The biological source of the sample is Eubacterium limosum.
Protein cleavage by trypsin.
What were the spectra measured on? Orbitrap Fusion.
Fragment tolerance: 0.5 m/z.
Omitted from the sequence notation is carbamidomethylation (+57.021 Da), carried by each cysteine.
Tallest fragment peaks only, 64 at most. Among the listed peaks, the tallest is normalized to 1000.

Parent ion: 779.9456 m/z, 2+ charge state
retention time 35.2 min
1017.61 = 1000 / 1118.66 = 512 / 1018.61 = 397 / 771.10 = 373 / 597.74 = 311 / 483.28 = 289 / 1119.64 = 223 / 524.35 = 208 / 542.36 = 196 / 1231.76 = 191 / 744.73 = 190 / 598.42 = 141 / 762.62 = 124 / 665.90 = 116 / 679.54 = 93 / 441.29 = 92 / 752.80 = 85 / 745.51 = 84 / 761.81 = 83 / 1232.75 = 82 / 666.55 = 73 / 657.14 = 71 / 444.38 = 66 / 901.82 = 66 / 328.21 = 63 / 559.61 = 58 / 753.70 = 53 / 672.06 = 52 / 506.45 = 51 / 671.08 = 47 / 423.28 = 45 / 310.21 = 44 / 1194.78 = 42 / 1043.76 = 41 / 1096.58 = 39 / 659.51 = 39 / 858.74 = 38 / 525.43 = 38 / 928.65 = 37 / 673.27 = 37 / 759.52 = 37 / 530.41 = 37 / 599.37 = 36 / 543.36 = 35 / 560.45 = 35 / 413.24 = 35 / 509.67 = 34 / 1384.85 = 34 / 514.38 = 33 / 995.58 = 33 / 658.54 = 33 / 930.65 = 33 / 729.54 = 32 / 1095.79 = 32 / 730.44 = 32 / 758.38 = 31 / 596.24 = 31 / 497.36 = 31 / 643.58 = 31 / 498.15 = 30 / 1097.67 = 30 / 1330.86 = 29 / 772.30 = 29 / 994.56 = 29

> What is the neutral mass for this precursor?
1557.877 Da [(m/z − 1.00728) × 2].

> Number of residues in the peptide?
Residue count: 13.

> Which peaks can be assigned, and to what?
530.41 y4
643.58 y5 +I
1017.61 y8 +PNY
1118.66 y9 +T
1231.76 y10 +L
1330.86 y11 +V
665.90 y11 2+
328.21 b3 +EVV
441.29 b4 +L
542.36 b5 +T
1384.85 b12
310.21 b3-H2O
423.28 b4-H2O
524.35 b5-H2O
413.24 a4
514.38 a5
771.10 precursor-H2O 2+
525.43 b5-H2O iso1
543.36 b5 iso1
1018.61 y8 iso1
1119.64 y9 iso1
1232.75 y10 iso1

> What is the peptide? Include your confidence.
{"EVVLTPNYIELLR": 0.99}

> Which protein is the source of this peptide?
Nucleoside hydrolase (B2M23_17740, A0AAC9QX41), residues 196 to 208 (not unique: other genes encoding it, 2).

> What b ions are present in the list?
b3, b4, b5 and b12.